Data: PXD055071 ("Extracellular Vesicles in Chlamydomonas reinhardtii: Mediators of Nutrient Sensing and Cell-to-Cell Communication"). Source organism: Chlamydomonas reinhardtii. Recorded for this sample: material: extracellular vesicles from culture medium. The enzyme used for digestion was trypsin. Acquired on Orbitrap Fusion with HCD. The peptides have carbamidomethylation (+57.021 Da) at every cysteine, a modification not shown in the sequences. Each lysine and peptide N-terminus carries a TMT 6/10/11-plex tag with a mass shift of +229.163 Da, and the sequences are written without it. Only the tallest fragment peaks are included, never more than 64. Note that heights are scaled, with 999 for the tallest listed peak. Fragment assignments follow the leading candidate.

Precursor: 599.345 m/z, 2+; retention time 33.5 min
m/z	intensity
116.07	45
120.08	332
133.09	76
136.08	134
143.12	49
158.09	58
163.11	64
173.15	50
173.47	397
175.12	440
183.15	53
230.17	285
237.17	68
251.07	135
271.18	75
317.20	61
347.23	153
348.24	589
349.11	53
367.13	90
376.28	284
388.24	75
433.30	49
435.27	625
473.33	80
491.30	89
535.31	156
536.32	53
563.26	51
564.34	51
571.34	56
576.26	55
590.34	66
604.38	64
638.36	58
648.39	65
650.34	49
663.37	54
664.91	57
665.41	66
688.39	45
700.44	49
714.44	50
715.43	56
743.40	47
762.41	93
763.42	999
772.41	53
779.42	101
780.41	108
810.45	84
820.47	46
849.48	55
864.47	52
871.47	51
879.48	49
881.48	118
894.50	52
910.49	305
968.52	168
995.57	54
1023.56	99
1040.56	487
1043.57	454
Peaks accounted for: y1 (175.12), y3 (435.27), y5 (663.37), y6 (810.45), y7 (881.48), b1 (317.20), b2 (388.24), b3 (535.31), b4 (648.39), b5 (763.42), b6 (910.49), b7 (1023.56), y1-NH3 (158.09), y2-NH3 (271.18), y7-NH3 (864.47), a7 (995.57), prec-H2O++ (590.34), immonium F (120.08), whole tag (230.17)
Interpretation: SAFLDFLR (prob. 99%)
Mods: only the fixed ones | Calculated mass: 1196.6756 Da | Matched intensity: 45% | Bonds covered: 7 of 7 | Protein match: NAD(+) diphosphatase (CHLRE_09g396900v5, A0A2K3DD43) | Residues: 165-172 | Measured neutral mass: 1196.675 Da